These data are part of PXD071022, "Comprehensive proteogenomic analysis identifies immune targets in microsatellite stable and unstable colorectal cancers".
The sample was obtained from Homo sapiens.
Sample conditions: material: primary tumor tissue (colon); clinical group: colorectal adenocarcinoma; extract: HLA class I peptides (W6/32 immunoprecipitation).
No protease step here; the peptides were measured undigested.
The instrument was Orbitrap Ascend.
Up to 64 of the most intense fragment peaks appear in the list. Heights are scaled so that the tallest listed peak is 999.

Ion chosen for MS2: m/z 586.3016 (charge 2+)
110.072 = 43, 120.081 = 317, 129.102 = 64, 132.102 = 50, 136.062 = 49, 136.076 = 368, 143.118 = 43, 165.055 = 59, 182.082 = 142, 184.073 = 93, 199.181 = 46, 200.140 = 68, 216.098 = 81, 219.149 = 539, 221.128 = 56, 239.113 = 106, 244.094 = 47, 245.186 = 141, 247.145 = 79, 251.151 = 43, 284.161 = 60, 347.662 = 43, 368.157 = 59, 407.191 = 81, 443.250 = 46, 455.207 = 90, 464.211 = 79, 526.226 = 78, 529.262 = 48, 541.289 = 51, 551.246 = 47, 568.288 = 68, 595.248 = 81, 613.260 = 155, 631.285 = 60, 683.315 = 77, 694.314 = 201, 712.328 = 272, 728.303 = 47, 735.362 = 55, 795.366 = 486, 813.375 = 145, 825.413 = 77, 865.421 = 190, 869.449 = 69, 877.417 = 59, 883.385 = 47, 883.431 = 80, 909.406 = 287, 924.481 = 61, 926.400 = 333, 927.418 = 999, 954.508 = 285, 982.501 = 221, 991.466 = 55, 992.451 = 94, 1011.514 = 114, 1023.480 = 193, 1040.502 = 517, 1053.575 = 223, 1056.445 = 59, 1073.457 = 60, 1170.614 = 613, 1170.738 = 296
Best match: THEGTSVTNLL
Assignment confidence: almost certain
Alternatives: n/a
Modifications: none | Elemental formula: C49H82N14O19 | Theoretical neutral mass: 1170.5881 Da | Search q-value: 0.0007 | Taxon: Homo sapiens | Neutral mass: 1170.589 Da
Identified fragments: y1 at 132.102, y2 at 245.186, b2 at 239.113, b3 at 368.157, b5 at 526.226, b6 at 613.260, b7 at 712.328, b8 at 813.375, b8^2 at 407.191, b9 at 927.418, b9^2 at 464.211, b10 at 1040.502, y4-NH3 at 443.250, b6-H2O at 595.248, b7-H2O at 694.314, b7-H2O^2 at 347.662, b8-H2O at 795.366, b9-H2O at 909.406, b9-H2O^2 at 455.207, b10-NH3 at 1023.480, internal TN at 216.098, imm H at 110.072